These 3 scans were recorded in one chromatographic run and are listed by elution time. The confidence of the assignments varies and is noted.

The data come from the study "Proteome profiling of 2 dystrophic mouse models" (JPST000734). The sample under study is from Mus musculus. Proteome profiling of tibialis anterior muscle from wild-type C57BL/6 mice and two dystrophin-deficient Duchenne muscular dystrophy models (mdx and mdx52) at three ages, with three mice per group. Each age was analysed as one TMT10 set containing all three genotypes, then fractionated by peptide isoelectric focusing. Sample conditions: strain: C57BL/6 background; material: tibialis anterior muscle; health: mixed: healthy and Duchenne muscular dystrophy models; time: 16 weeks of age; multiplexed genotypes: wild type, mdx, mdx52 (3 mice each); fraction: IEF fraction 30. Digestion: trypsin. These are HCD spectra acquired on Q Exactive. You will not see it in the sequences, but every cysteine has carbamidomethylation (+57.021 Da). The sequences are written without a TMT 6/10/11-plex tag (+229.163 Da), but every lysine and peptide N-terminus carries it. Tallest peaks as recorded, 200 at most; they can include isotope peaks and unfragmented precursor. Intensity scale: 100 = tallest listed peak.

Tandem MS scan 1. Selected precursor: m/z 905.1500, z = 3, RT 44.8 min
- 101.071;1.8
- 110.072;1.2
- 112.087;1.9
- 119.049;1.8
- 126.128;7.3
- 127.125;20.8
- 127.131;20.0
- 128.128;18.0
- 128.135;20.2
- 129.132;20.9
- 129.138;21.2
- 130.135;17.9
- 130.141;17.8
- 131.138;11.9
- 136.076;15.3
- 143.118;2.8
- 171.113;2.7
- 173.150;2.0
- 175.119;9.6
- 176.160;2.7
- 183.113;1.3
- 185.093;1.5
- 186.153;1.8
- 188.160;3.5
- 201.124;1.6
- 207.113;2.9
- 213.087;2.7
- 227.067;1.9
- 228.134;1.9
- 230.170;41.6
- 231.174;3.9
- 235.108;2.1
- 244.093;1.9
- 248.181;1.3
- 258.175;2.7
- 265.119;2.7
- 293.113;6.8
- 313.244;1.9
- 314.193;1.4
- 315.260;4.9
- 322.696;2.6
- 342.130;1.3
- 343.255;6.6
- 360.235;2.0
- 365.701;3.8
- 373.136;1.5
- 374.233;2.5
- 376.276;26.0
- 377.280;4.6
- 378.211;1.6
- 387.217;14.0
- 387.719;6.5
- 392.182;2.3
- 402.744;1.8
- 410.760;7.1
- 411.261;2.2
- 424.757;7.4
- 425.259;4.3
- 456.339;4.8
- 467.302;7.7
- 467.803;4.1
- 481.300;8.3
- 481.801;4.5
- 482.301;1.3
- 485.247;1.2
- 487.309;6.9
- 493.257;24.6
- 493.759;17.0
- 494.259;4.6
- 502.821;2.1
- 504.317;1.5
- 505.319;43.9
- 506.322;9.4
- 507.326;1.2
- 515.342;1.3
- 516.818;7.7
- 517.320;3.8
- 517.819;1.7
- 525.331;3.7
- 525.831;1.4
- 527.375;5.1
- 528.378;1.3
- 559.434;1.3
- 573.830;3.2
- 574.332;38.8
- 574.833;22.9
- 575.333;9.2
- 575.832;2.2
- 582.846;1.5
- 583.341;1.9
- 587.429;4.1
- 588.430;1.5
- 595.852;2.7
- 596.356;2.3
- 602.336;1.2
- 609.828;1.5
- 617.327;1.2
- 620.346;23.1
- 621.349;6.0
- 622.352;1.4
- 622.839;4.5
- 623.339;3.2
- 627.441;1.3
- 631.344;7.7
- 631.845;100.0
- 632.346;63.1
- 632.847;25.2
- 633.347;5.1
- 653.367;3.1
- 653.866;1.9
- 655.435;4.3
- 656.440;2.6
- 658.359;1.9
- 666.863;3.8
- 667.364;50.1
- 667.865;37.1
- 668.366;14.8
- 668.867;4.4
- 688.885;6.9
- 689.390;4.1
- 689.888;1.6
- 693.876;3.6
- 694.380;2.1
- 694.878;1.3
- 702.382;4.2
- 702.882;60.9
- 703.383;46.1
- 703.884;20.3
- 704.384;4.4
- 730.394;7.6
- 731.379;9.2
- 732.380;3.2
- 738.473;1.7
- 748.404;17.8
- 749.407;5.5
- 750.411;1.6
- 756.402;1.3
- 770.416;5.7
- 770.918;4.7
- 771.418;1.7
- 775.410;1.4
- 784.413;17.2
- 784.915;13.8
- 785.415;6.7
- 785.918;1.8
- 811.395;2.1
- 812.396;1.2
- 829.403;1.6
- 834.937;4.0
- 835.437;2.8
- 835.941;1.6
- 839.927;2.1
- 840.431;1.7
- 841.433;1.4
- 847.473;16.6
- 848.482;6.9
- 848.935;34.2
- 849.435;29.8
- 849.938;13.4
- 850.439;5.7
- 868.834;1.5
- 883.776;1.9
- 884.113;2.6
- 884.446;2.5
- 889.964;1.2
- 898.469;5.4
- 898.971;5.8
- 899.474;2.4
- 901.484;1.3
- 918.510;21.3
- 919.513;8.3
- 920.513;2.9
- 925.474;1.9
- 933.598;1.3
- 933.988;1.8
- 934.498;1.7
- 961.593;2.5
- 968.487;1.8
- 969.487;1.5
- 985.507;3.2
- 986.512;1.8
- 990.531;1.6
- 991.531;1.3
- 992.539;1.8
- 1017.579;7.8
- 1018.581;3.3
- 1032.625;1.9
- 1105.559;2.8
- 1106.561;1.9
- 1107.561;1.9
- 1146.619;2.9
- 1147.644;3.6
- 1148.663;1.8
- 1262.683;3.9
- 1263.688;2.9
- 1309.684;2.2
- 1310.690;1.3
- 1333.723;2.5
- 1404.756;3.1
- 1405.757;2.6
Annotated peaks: y1 +K (376.28), y2 +E (505.32), y3 +D (620.35), y4 +Q (748.40), y5 +V (847.47), y6 +A (918.51), y7 +V (1017.58), y8 +E (1146.62), y9 +Y (1309.68), b1 +K (587.43), b2++ +C (374.23), b3++ +T (424.76), b4 +L (961.59), b4++ (481.30), b5 +A (1032.63), b5++ (516.82), b6++ +D (574.33), b7 +D (1262.68), b7++ (631.85), b8 +A (1333.72), b8++ (667.36), b9 +A (1404.76), b9++ (702.88), b10++ +Y (784.41), b11++ +E (848.94), b12++ +V (898.47), b13++ +A (933.99), y2-H2O (487.31), y3-H2O (602.34), y4-H2O (730.39), y4-NH3 (731.38), y4-H2O++ (365.70), y6-NH3 (901.48), b7-H2O++ (622.84), b8-H2O++ (658.36), b9-H2O++ (693.88), b10-H2O++ (775.41), b11-H2O++ (839.93), b12-NH3++ (889.96), b13-NH3++ (925.47), a1 (559.43), a4 (933.60), internal VA-CO (143.12), internal VA (171.11), internal AY-CO (207.11), internal VQ (228.13), internal AY (235.11), internal QD (244.09), internal YE-CO (265.12), internal YE (293.11), internal QDE (373.14), internal YEV (392.18), imm(Q) (101.07), imm(Y) (136.08), tag ion (230.17), tag reporter (126.13), tag reporter (127.13), tag reporter (127.13), tag reporter (128.13), tag reporter (128.14), tag reporter (129.13), tag reporter (129.14), tag reporter (130.14), tag reporter (130.14), tag reporter (131.14), tag ion M+1 (231.17), y1 M+1 (377.28), b3++ M+1 (425.26), b4++ M+1 (481.80), b4++ M+2 (482.30), y2 M+1 (506.32), y2 M+2 (507.33), b5++ M+1 (517.32), b5++ M+2 (517.82), b6++ M+1 (574.83), b6++ M+2 (575.33), b6++ M+3 (575.83), b1 M+1 (588.43), y3 M+1 (621.35), y3 M+2 (622.35), b7-H2O++ M+1 (623.34), b7++ M+1 (632.35), b7++ M+2 (632.85), b7++ M+3 (633.35), b8++ M+1 (667.87), b8++ M+2 (668.37), b8++ M+3 (668.87), b9-H2O++ M+1 (694.38), b9-H2O++ M+2 (694.88), b9++ M+1 (703.38), b9++ M+2 (703.88), b9++ M+3 (704.38), y4-NH3 M+1 (732.38), y4 M+1 (749.41), y4 M+2 (750.41), b10++ M+1 (784.92), b10++ M+2 (785.42), b10++ M+3 (785.92), b11-H2O++ M+1 (840.43), y5 M+1 (848.48), b11++ M+1 (849.44), b11++ M+2 (849.94), b11++ M+3 (850.44), b12++ M+1 (898.97), b12++ M+2 (899.47), y6 M+1 (919.51), y6 M+2 (920.51), b13++ M+1 (934.50), y7 M+1 (1018.58), b7 M+1 (1263.69), y9 M+1 (1310.69), b9 M+1 (1405.76)
Peptide call: KCTLADDAAYEVAVQDEK 0.99
Calculated mass: 2712.4249 Da; Precursor mass error: +1.2 ppm; Explained intensity: 81%; Protein's organism: Mus musculus

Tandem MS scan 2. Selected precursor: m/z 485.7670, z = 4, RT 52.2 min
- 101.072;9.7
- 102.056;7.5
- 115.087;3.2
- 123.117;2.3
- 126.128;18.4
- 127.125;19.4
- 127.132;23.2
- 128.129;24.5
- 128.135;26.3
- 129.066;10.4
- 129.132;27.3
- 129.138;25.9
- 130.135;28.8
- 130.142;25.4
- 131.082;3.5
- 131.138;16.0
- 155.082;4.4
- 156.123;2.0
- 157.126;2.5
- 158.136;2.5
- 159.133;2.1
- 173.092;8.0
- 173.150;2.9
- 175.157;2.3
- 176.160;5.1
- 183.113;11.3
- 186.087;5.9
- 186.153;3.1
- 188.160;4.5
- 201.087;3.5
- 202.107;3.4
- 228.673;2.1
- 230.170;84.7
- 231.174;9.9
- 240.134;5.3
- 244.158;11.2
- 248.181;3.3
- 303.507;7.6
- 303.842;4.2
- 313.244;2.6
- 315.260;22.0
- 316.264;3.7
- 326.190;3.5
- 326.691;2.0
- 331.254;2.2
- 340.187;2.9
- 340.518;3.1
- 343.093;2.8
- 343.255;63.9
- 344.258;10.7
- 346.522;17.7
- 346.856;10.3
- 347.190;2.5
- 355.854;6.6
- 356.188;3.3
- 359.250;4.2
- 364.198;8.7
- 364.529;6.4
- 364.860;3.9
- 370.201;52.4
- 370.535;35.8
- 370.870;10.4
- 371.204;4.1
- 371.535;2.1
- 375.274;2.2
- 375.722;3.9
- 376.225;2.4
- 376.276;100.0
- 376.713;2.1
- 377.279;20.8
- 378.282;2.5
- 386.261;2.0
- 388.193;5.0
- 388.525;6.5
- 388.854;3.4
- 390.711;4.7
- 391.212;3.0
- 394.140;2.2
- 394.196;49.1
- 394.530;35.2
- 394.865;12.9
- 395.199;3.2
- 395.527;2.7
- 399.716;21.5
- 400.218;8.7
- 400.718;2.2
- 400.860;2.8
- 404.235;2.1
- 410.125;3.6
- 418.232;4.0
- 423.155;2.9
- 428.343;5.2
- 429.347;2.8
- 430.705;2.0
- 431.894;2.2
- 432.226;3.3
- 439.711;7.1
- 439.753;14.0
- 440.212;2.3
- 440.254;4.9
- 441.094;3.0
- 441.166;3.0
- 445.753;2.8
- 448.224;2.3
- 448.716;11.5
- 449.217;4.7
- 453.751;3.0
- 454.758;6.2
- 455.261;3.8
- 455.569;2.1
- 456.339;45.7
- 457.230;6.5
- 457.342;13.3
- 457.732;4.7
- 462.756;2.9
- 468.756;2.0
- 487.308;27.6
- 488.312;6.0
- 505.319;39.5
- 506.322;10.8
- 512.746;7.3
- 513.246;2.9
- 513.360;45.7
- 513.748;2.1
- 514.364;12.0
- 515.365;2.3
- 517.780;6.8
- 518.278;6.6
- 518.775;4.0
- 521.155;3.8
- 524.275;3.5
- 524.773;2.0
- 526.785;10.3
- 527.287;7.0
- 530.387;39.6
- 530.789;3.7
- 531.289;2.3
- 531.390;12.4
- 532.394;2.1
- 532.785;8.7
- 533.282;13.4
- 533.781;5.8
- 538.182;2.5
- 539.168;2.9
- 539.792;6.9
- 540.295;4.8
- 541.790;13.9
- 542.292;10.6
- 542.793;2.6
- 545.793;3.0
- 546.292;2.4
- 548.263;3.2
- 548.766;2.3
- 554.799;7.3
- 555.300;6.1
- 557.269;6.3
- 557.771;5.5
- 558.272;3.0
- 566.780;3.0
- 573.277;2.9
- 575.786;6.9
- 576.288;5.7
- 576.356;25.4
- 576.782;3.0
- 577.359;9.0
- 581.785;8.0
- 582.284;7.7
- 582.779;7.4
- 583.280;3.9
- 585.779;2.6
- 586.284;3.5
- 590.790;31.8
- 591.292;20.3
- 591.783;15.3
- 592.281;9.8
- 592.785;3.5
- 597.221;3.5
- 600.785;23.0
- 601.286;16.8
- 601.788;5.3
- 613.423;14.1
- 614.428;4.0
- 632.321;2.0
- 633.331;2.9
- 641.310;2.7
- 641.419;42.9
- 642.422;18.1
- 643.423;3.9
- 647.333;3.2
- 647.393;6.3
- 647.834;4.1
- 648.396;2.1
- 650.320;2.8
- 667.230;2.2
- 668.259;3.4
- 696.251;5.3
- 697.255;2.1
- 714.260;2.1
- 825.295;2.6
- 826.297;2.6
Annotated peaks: no ion series assigned
Peptide call: unassigned

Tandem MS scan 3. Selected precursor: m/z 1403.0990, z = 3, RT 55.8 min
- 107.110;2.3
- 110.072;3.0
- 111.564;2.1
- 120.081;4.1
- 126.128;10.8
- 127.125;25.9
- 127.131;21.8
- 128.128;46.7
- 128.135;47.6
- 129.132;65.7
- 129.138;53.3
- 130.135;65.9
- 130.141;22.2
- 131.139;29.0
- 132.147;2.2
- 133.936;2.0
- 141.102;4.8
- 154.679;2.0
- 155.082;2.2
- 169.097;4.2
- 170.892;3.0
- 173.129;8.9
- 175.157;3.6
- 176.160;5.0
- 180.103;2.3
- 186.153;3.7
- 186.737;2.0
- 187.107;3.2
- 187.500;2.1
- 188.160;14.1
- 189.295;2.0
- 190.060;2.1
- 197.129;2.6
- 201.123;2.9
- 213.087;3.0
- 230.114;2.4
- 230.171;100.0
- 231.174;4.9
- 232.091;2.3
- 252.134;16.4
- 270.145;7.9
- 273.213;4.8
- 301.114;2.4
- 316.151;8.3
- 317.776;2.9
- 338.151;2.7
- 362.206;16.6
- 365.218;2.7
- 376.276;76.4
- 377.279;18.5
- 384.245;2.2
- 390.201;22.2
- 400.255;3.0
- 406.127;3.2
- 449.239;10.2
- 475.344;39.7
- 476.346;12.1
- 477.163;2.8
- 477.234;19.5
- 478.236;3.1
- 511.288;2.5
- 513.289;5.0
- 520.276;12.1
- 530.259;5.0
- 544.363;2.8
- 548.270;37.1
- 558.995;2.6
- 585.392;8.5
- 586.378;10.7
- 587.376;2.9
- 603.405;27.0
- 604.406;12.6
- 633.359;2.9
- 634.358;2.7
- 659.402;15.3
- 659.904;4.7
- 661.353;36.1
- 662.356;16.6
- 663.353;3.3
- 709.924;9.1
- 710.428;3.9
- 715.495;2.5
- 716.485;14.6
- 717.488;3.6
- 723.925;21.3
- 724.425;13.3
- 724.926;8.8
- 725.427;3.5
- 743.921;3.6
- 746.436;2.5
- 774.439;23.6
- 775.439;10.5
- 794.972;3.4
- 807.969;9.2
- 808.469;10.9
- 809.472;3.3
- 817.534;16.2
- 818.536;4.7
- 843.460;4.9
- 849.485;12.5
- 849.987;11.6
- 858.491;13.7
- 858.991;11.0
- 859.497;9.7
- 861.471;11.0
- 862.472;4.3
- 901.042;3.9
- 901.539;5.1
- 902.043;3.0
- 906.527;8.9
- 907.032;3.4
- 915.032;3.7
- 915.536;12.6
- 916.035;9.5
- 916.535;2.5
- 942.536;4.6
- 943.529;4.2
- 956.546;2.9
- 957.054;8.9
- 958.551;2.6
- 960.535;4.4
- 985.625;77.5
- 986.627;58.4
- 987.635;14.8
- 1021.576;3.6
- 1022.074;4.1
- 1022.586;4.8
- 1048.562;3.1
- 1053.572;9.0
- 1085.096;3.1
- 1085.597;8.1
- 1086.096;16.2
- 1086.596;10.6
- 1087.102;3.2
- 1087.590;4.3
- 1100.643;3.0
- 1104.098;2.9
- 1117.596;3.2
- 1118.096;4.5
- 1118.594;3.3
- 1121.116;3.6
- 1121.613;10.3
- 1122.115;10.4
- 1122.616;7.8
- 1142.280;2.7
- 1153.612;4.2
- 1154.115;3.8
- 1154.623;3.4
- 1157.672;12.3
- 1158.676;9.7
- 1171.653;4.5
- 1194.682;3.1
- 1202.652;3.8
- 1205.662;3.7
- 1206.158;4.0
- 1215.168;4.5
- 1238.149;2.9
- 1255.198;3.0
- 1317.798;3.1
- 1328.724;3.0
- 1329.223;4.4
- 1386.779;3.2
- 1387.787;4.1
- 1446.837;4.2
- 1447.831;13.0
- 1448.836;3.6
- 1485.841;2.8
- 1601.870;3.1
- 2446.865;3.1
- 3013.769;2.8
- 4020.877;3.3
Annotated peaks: y1 +K (376.28), y2 +V (475.34), y3 +Q (603.41), y4 +L (716.49), y5 +T (817.53), y7 +PA (985.63), y8 +D (1100.64), y9 +G (1157.67), y11 +TQ (1386.78), y12 +V (1485.84), b1 +C (390.20), b2 +S (477.23), b3 +A (548.27), b4 +L (661.35), b5 +L (774.44), b6 +S (861.47), b7 +V (960.54), b8 +K (1317.80), b8++ (659.40), b9 +E (1446.84), b9++ (723.93), b11++ +PA (807.97), b12++ +T (858.49), b13++ +I (915.03), b16++ +M[Oxidation]EE (1117.60), b18++ +AV (1202.65), y3-H2O (585.39), y3-NH3 (586.38), b3-H2O (530.26), b6-H2O (843.46), b7-H2O (942.54), b12-H2O++ (849.49), b13-NH3++ (906.53), a1 (362.21), a2 (449.24), a3 (520.28), a4 (633.36), internal PA-CO (141.10), internal PA (169.10), internal LS-CO (173.13), internal SV (187.11), internal LS (201.12), internal DP (213.09), internal TQ (230.11), internal PAT-H2O (252.13), internal PAT (270.15), internal QGD (301.11), internal SID (316.15), internal M[Oxidation]EE (406.13), internal M[Oxidation]EEA (477.16), internal PATLQ (511.29), internal SVK (544.36), tag ion (230.17), tag reporter (126.13), tag reporter (127.13), tag reporter (127.13), tag reporter (128.13), tag reporter (128.14), tag reporter (129.13), tag reporter (129.14), tag reporter (130.14), tag reporter (130.14), tag reporter (131.14), tag ion M+1 (231.17), y1 M+1 (377.28), y2 M+1 (476.35), b2 M+1 (478.24), y3-NH3 M+1 (587.38), y3 M+1 (604.41), a4 M+1 (634.36), b8++ M+1 (659.90), b4 M+1 (662.36), b4 M+2 (663.35), y4 M+1 (717.49), b9++ M+1 (724.43), b9++ M+2 (724.93), b9++ M+3 (725.43), b5 M+1 (775.44), b11++ M+1 (808.47), y5 M+1 (818.54), b12-H2O++ M+1 (849.99), b12++ M+1 (858.99), b12++ M+2 (859.50), b6 M+1 (862.47), b13-NH3++ M+1 (907.03), b13++ M+1 (915.54), b13++ M+2 (916.04), b13++ M+3 (916.54), y7 M+1 (986.63), y7 M+2 (987.64), b16++ M+1 (1118.10), b16++ M+2 (1118.59), y9 M+1 (1158.68), y11 M+1 (1387.79), b9 M+1 (1447.83), b9 M+2 (1448.84)
Peptide call: CSALLSVKEPATIM[Oxidation]EEAVSIDVTQGDPATLQVK picked at isotope +3 0.99
Calculated mass: 4203.2627 Da; Explained intensity: 82%; Protein's organism: Mus musculus